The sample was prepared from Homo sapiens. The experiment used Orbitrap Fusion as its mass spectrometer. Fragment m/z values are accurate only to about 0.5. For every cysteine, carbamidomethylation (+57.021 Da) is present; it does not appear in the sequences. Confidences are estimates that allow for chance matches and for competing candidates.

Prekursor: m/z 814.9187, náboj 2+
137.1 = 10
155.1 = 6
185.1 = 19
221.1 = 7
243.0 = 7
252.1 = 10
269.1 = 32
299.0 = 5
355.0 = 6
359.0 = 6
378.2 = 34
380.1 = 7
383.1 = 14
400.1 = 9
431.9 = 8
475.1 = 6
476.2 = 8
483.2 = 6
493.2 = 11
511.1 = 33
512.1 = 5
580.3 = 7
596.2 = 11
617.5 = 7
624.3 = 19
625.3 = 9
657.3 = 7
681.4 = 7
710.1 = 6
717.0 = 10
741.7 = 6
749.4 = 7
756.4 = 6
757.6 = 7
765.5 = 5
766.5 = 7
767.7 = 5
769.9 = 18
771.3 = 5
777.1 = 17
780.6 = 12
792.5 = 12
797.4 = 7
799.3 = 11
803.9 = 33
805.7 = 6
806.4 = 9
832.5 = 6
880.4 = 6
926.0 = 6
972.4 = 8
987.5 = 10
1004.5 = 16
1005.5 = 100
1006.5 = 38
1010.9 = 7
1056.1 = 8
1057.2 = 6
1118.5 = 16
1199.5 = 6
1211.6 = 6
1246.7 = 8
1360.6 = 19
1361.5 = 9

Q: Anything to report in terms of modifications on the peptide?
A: Yes, record a heavy SILAC label on K13 and a heavy SILAC label on R14.

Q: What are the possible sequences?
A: MHNQIPQVTSDGK[Label:13C(6)15N(2)]R[Label:13C(6)15N(4)] 99%

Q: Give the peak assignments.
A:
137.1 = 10 unknown
155.1 = 6 unknown
185.1 = 19 y_1
221.1 = 7 unknown
243.0 = 7 unknown
252.1 = 10 b_2-NH3
269.1 = 32 b_2
299.0 = 5 unknown
355.0 = 6 a_3
359.0 = 6 unknown
378.2 = 34 y_3
380.1 = 7 unknown
383.1 = 14 b_3
400.1 = 9 unknown
431.9 = 8 unknown
475.1 = 6 y_4-H2O
476.2 = 8 y_4-NH3
483.2 = 6 a_4
493.2 = 11 y_4 or b_4-H2O
511.1 = 33 b_4
512.1 = 5 b_4 13C
580.3 = 7 y_5
596.2 = 11 a_5
617.5 = 7 unknown
624.3 = 19 b_5
625.3 = 9 b_5 13C
657.3 = 7 unknown
681.4 = 7 y_6
710.1 = 6 unknown
717.0 = 10 unknown
741.7 = 6 unknown
749.4 = 7 y_13²⁺
756.4 = 6 unknown
757.6 = 7 unknown
765.5 = 5 unknown
766.5 = 7 unknown
767.7 = 5 unknown
769.9 = 18 unknown
771.3 = 5 unknown
777.1 = 17 unknown
780.6 = 12 unknown
792.5 = 12 unknown
797.4 = 7 unknown
799.3 = 11 unknown
803.9 = 33 unknown
805.7 = 6 unknown
806.4 = 9 unknown
832.5 = 6 unknown
880.4 = 6 unknown
926.0 = 6 unknown
972.4 = 8 unknown
987.5 = 10 y_9-H2O
1004.5 = 16 unknown
1005.5 = 100 y_9
1006.5 = 38 y_9 13C
1010.9 = 7 unknown
1056.1 = 8 unknown
1057.2 = 6 unknown
1118.5 = 16 y_10 or b_10-H2O
1199.5 = 6 unknown
1211.6 = 6 unknown
1246.7 = 8 y_11
1360.6 = 19 y_12
1361.5 = 9 y_12 13C

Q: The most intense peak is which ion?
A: Identity of m/z 1005.5: y_9 - the last 9 residues (PQVTSDGKR), charge 1+.

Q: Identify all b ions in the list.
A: b2, b3, b4 and b5.

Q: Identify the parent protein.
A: ATP-dependent RNA helicase DDX1 (DDX1, Q92499), residues 387 to 400.